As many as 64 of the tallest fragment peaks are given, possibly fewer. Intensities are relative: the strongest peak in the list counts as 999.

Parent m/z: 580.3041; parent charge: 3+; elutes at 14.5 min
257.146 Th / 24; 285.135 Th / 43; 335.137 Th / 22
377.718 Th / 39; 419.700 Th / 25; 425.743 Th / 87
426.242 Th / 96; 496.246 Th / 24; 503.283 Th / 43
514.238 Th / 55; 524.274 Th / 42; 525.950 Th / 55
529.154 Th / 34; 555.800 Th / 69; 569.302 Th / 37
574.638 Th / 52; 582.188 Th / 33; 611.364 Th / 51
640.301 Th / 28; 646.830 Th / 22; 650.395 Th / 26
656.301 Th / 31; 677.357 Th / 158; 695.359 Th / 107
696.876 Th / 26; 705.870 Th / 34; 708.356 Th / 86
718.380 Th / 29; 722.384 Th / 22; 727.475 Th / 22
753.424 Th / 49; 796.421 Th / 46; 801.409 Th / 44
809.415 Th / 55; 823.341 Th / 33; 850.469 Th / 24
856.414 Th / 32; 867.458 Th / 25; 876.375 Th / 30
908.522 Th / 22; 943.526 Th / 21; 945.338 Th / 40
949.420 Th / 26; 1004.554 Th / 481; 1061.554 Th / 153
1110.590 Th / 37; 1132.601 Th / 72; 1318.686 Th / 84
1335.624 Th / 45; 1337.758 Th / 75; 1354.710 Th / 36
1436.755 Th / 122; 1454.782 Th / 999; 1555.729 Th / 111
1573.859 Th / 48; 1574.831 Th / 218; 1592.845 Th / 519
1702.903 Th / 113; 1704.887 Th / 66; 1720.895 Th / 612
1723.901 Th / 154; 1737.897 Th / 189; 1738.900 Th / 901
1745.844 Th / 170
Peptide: FHTSRPESFAIYKR - very likely, 90%
Theoretical neutral mass: 1737.8951 Da | Precursor error: -2.7 ppm | Share of listed intensity explained: 40% | Observed mass: 1737.890 Da
Labelled peaks:
- 1454.782: y(12)+
- 1738.900: p+
- 1574.831: y(13)-NH3+
- 677.357: y(11)++
- 1436.755: y(12)-H2O+
- 708.356: b(6)-H2O+
- 555.800: y(9)++
- 574.638: p-NH3+++
- 796.421: y(13)++
- 285.135: b(2)+
- 1110.590: y(9)+
- 650.395: y(5)+
- 867.458: y(7)-NH3+
- 419.700: b(7)-NH3++

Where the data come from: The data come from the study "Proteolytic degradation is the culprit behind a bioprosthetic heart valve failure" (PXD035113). The biological source of the sample is Homo sapiens. Proteins were cut into peptides with trypsin. Acquisition instrument: maXis.